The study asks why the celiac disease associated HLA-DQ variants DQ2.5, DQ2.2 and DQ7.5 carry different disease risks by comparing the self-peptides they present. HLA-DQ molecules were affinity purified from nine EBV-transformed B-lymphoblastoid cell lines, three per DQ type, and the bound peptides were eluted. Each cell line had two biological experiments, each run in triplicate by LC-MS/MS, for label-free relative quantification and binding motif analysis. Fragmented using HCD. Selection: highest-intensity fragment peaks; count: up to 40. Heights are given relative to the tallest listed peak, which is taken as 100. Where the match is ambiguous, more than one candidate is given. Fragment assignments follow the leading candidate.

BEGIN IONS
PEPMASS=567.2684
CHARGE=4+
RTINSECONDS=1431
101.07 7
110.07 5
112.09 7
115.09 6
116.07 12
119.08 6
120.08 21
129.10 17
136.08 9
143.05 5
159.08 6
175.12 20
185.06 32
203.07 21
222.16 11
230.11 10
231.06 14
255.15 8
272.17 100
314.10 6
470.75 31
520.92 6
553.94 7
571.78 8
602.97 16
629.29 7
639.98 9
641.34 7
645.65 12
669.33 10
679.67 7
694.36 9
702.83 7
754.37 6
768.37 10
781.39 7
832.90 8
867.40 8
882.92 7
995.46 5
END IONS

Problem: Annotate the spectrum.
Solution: y1 +R at 175.12, y2 +P at 272.17, y9++ at 470.75, y11++ +SD at 571.78, y12++ +D at 629.29, y13++ +F at 702.83, y14+++ +R at 520.92, y15+++ +V at 553.94, y16+++ +F at 602.97, y17+++ +Q at 645.65, b2 +DD at 231.06, y2-NH3 at 255.15, y6-NH3 at 694.36, y7-NH3 at 781.39, b3-H2O at 314.10, a2 at 203.07, internal AS at 159.08, internal TQ at 230.11, Imm-Q at 101.07, Imm-R-NH3 at 112.09, Imm-F at 120.08

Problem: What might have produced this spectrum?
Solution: DDTQFVRFDSDAASPRGEPR
Match probability: 0.99
Also possible: none found

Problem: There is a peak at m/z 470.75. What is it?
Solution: The signal at m/z 470.75 corresponds to y9++, namely the last 9 residues (AASPRGEPR), charge 2+.